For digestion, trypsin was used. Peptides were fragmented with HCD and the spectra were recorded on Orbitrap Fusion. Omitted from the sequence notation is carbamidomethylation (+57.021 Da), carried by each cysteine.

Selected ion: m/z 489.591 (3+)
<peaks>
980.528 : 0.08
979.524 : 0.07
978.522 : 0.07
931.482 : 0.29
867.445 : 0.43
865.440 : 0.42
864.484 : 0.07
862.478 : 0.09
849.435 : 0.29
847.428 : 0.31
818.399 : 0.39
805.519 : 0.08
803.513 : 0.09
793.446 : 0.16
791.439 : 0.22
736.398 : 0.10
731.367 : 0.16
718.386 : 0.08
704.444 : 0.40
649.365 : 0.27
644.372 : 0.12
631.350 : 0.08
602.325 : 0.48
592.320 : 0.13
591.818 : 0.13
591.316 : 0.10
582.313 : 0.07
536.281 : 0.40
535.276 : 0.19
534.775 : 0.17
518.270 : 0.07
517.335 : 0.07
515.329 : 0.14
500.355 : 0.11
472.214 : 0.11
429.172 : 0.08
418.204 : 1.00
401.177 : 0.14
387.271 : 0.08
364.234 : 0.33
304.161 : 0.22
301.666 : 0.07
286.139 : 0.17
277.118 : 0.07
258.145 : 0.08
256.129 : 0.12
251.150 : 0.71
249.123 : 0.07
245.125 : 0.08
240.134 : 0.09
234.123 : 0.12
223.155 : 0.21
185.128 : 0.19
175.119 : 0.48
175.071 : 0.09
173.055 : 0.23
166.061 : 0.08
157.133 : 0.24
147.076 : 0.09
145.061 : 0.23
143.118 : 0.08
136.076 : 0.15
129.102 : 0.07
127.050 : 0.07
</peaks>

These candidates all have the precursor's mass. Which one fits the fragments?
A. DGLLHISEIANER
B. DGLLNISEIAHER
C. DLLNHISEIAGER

DGLLHISEIANER, choice A. The number of matched b and y ions is 18 for A, 7 for B and 4 for C.

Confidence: 99%
Marked peaks: 145.061 (a2+); 173.055 (b2+); 175.119 (y1+); 223.155 (int. LH-CO); 245.125 (y4++); 251.150 (int. LH); 258.145 (a3+); 286.139 (b3+); 301.666 (y5++); 304.161 (y2+); 364.234 (int. LLH); 401.177 (y3-NH3+); 418.204 (y3+); 472.214 (y4-NH3+); 518.270 (b5-H2O+); 534.775 (y9++); 535.276 (y9++ 13C); 536.281 (b5+); 591.316 (y10++); 591.818 (y10++ 13C); 592.320 (y10++ 13C2); 602.325 (y5+); 631.350 (b6-H2O+); 649.365 (b6+); 718.386 (b7-H2O+); 731.367 (y6+); 736.398 (b7+); 818.399 (y7+); 847.428 (b8-H2O+); 865.440 (b8+); 931.482 (y8+); 978.522 (b9+); 979.524 (b9+ 13C); 980.528 (b9+ 13C2)
Further peaks fit a co-eluting peptide: LAFELQVR, 2+, precursor 488.28. Ions: 185.128 (b2+); 515.329 (y4+); 644.372 (y5+); 791.439 (y6+); 862.478 (y7+)